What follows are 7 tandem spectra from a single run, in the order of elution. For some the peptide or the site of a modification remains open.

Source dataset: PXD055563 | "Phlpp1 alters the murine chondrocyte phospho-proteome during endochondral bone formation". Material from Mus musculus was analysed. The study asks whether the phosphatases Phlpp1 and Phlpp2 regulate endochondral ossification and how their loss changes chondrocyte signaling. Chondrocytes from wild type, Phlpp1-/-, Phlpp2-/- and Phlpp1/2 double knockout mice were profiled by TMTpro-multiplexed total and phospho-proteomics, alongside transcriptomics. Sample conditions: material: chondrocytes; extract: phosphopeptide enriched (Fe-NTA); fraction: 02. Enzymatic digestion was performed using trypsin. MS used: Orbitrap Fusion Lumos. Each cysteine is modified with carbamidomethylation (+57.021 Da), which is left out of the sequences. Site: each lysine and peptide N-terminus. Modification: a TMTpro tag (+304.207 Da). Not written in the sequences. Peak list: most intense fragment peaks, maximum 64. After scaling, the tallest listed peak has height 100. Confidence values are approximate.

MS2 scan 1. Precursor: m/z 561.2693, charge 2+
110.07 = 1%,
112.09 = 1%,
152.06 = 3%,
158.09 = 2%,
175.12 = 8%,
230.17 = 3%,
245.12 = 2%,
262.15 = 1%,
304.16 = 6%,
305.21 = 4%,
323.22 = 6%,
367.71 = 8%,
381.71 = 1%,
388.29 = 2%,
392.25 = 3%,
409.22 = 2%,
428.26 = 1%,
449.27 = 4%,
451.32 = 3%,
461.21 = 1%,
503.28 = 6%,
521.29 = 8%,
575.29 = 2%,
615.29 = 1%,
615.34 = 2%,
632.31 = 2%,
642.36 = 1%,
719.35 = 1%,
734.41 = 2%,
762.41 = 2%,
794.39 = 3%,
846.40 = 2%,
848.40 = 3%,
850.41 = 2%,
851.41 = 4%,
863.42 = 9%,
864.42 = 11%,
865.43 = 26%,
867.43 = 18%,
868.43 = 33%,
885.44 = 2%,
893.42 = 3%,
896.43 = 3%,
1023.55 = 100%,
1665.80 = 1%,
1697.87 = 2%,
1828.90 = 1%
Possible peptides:
1) SGPS[+79.9663]FSR, very likely, 90%
Marked peaks:
- y1, 175.12
- y2, 262.15
- y3, 409.22
- b1, 392.25
- b2, 449.27
- y1-NH3, 158.09
- y2-NH3, 245.12
- y5-H3PO4, 575.29
- y6-H3PO4, 632.31
- b4-H3PO4, 615.34
- b5-H3PO4, 762.41
- Imm-R-NH3, 112.09
- cleaved tag, 305.21

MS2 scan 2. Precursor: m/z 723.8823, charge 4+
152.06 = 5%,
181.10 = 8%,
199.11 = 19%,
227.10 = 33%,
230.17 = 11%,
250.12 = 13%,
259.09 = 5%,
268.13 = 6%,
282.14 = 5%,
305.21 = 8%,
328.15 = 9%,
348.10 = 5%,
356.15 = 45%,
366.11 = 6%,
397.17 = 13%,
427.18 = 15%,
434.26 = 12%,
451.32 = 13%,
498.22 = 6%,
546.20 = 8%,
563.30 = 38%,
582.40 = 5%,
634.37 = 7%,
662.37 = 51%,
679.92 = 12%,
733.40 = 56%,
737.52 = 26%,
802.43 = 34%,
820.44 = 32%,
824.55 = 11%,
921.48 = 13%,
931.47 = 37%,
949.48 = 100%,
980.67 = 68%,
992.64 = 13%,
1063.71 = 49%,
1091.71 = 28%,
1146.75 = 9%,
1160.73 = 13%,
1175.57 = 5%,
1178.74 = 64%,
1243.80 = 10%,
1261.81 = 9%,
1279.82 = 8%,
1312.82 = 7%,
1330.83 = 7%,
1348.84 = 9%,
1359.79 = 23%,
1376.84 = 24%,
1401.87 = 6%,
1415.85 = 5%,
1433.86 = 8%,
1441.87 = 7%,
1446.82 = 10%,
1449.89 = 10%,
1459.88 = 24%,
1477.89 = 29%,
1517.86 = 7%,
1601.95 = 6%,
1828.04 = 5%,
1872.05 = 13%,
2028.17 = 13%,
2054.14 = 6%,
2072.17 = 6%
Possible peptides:
1) EEVASEPEEAASPTT[+79.9663]PKK, likely, 75%
2) EEVASEPEEAAS[+79.9663]PTTPKK, long shot, 20%
The doubt is over which residue is modified.
Marked peaks, taking the likeliest candidate:
- y1, 451.32
- y3, 980.67
- y6, 1359.79
- y7, 1446.82
- y8, 1517.86
- b1, 434.26
- b2, 563.30
- b3, 662.37
- b4, 733.40
- b5, 820.44
- b6, 949.48
- b8, 1175.57
- y4-H3PO4, 1063.71
- y6-H3PO4, 1261.81
- y7-H3PO4, 1348.84
- b5-H2O, 802.43
- b6-H2O, 931.47
- a3, 634.37
- a6, 921.48
- int PT-H2O, 181.10
- int PT, 199.11
- int EP, 227.10
- int EE, 259.09
- int EPE, 356.15
- int PEEA, 427.18
- int PEEAA, 498.22
- cleaved tag, 305.21

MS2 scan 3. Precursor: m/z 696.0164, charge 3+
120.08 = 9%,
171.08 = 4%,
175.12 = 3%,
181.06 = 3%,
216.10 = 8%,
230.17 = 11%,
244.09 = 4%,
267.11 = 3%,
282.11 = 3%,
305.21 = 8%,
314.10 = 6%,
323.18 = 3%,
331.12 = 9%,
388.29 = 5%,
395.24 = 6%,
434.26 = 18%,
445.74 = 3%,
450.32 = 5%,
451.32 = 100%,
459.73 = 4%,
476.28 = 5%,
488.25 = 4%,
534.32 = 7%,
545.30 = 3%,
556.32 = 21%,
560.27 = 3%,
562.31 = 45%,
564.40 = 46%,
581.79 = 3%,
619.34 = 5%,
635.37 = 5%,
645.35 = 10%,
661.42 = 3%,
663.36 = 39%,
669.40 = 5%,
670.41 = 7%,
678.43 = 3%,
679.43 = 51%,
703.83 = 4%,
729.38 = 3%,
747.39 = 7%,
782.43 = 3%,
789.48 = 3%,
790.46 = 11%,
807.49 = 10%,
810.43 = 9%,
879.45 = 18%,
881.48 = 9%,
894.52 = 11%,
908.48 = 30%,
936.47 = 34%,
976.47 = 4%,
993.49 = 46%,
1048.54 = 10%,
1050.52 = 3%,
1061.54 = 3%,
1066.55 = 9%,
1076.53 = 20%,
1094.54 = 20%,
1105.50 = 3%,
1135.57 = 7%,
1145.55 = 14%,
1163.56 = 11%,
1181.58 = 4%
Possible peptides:
1) EQTFS[+79.9663]GGTSQDIK, near certain, 98%
Marked peaks:
- y1, 451.32
- y2, 564.40
- y3, 679.43
- y4, 807.49
- y5, 894.52
- b1, 434.26
- b2, 562.31
- b3, 663.36
- b4, 810.43
- y3-H2O, 661.42
- y4-H2O, 789.48
- y4-NH3, 790.46
- y4-H2O++, 395.24
- y10-NH3++, 703.83
- b3-H2O, 645.35
- b5-H3PO4, 879.45
- b6-H3PO4, 936.47
- b7-H3PO4, 993.49
- b8-H3PO4, 1094.54
- b9-H3PO4, 1181.58
- a2, 534.32
- a3, 635.37
- a4, 782.43
- int SQ, 216.10
- int QD, 244.09
- int SQD, 331.12
- Imm-F, 120.08
- cleaved tag, 305.21

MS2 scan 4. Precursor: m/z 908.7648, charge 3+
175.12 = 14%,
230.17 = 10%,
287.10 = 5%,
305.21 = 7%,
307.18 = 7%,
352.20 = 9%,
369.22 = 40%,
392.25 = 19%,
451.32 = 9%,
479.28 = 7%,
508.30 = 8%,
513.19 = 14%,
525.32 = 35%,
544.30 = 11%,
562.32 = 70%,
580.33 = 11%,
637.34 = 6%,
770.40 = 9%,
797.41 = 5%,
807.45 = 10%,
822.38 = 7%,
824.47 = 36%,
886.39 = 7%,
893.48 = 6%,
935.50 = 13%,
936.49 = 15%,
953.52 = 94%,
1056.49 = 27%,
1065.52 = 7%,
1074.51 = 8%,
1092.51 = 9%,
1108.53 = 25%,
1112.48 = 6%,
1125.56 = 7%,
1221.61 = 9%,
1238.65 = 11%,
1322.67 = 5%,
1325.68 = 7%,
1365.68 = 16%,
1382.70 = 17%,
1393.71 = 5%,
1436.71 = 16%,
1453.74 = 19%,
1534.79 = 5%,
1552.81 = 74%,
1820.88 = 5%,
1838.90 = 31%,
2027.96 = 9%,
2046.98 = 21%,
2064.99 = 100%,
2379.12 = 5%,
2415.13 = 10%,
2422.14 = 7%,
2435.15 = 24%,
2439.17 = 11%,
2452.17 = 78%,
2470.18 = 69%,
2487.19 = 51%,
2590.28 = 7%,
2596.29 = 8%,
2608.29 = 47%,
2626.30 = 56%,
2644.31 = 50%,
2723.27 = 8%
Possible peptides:
1) SST[+79.9663]PEGNDVAGSLGDEGLERPPR, near certain, 98%
Marked peaks:
- y1, 175.12
- y3, 369.22
- y4, 525.32
- y7, 824.47
- y8, 953.52
- y10, 1125.56
- y11, 1238.65
- y12, 1325.68
- y13, 1382.70
- y14, 1453.74
- y15, 1552.81
- y18, 1838.90
- y20, 2064.99
- b1, 392.25
- b2, 479.28
- b5, 886.39
- y3-NH3, 352.20
- y4-NH3, 508.30
- y5-NH3, 637.34
- y7-NH3, 807.45
- y8-H2O, 935.50
- y8-NH3, 936.49
- y10-NH3, 1108.53
- y13-NH3, 1365.68
- y14-NH3, 1436.71
- y15-H2O, 1534.79
- y18-H2O, 1820.88
- y20-H2O, 2046.98
- b3-H3PO4, 562.32
- b8-H3PO4, 1074.51
- b22-H3PO4, 2452.17
- int GND, 287.10
- int PEGND, 513.19
- cleaved tag, 305.21

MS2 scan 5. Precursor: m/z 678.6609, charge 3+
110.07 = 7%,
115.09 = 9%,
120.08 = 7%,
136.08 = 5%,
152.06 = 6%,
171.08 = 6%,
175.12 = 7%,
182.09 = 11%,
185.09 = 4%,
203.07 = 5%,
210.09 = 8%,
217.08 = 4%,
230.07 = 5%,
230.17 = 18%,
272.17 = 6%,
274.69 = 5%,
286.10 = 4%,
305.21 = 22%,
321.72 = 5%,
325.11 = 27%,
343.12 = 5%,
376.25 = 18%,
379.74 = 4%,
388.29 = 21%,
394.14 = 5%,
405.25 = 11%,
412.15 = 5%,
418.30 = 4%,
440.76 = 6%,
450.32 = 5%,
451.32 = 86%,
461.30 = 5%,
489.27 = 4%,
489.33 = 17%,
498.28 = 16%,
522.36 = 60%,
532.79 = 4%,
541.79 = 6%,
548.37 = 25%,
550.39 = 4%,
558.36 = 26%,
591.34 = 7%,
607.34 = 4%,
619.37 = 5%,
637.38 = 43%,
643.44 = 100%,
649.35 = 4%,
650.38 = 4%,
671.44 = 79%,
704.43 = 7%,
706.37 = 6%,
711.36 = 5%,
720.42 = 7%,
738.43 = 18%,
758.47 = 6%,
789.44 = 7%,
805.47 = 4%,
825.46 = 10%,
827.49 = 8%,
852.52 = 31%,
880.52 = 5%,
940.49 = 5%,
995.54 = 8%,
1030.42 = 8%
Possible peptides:
1) ALS[+79.9663]LSS[+79.9663]ADSTDAK, very likely, 95%
Marked peaks:
- y1, 451.32
- y2, 522.36
- y3, 637.38
- y4, 738.43
- y5, 825.46
- y6, 940.49
- b1, 376.25
- b2, 489.33
- y3-H2O, 619.37
- y4-H2O, 720.42
- b3-H3PO4, 558.36
- b4-H3PO4, 671.44
- b5-H3PO4, 758.47
- int DS, 203.07
- int TD, 217.08
- cleaved tag, 305.21

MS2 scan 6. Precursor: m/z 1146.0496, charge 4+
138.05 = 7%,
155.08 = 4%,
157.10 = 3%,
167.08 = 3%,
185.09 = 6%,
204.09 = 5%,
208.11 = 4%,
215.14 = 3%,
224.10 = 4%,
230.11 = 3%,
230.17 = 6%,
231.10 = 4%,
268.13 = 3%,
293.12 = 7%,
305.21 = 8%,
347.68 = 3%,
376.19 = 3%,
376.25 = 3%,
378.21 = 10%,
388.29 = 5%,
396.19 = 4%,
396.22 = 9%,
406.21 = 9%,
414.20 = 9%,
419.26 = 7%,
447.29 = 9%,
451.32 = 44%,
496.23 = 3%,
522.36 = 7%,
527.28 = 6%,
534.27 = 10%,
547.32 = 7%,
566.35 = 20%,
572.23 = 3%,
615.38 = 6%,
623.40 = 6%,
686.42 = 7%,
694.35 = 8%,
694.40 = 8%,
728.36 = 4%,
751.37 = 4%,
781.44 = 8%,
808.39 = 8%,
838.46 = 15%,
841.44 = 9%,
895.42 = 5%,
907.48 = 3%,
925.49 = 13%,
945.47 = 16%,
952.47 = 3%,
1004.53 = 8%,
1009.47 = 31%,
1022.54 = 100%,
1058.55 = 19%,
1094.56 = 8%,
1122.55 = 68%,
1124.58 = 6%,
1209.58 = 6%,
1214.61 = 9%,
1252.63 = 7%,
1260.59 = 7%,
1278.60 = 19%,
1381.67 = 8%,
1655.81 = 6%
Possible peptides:
1) NQM[+15.9949]GGSNISS[+79.9663]PGLQPSTQLSNLGSTETLEETPSGSQDK, toss-up, 55%
2) NQM[+15.9949]GGSNISSPGLQPSTQLS[+79.9663]NLGSTETLEETPSGSQDK, long shot, 10%
3) NQM[+15.9949]GGSNISSPGLQPSTQLSNLGS[+79.9663]TETLEETPSGSQDK, long shot, 10%
4) NQM[+15.9949]GGSNISSPGLQPS[+79.9663]TQLSNLGSTETLEETPSGSQDK, long shot, 10%
5) anything else, long shot, 15%
The doubt is over which residue is modified.
Marked peaks, taking the likeliest candidate:
- y1, 451.32
- y2, 566.35
- y3, 694.40
- y4, 781.44
- y5, 838.46
- y6, 925.49
- y7, 1022.54
- y9, 1252.63
- y10, 1381.67
- b1, 419.26
- b2, 547.32
- b3, 694.35
- b4, 751.37
- b5, 808.39
- b6, 895.42
- b7, 1009.47
- b8, 1122.55
- b9, 1209.58
- y6-H2O, 907.48
- y7-H2O, 1004.53
- b7-CH4SO, 945.47
- b8-CH4SO, 1058.55
- b10-H3PO4, 1278.60
- a8, 1094.56
- int PG, 155.08
- int PS-CO, 157.10
- int PS-H2O, 167.08
- int PS, 185.09
- int TL, 215.14
- int TQ, 230.11
- int TE, 231.10
- int PGLQ, 396.22
- int QPST, 414.20
- int PSTQL, 527.28
- int PSGSQD, 572.23
- cleaved tag, 305.21

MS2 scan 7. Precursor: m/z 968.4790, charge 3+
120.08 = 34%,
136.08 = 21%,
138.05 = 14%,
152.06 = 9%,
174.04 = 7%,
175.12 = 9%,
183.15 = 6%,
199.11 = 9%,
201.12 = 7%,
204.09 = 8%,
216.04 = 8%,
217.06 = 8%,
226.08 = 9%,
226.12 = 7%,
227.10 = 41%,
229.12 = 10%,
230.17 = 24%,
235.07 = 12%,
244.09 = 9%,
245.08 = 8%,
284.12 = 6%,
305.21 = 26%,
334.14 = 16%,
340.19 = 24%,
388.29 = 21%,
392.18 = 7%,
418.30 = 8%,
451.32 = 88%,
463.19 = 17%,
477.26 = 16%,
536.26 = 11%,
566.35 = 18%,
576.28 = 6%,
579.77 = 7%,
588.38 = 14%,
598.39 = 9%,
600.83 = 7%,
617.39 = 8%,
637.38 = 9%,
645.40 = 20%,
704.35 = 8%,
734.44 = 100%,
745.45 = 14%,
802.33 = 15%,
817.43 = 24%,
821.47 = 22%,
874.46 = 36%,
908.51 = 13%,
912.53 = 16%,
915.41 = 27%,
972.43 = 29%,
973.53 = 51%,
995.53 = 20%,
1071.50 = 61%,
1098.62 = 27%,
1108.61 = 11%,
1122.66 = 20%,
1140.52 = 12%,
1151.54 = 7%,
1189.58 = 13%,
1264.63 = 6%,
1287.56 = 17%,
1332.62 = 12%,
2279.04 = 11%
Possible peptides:
1) SES[+79.9663]GGLGVSM[+15.9949]VEYVLSSSPADK, likely, 80%
2) S[+79.9663]ESGGLGVSM[+15.9949]VEYVLSSSPADK, long shot, 20%
The doubt is over which residue is modified.
Marked peaks, taking the likeliest candidate:
- y1, 451.32
- y2, 566.35
- y3, 637.38
- y4, 734.44
- y5, 821.47
- y6, 908.51
- y7, 995.53
- y8, 1108.61
- b5, 802.33
- b6, 915.41
- b7, 972.43
- b8, 1071.50
- b5-H3PO4, 704.35
- b6-H3PO4, 817.43
- b7-H3PO4, 874.46
- b8-H3PO4, 973.53
- b9-H2O, 1140.52
- b10-H2O, 1287.56
- int LS, 201.12
- int SM[+15.9949]-H2O, 217.06
- int VE, 229.12
- int SM[+15.9949], 235.07
- int PAD, 284.12
- int VSM[+15.9949], 334.14
- int VEY, 392.18
- int SM[+15.9949]VE, 463.19
- Imm-Y, 136.08
- cleaved tag, 305.21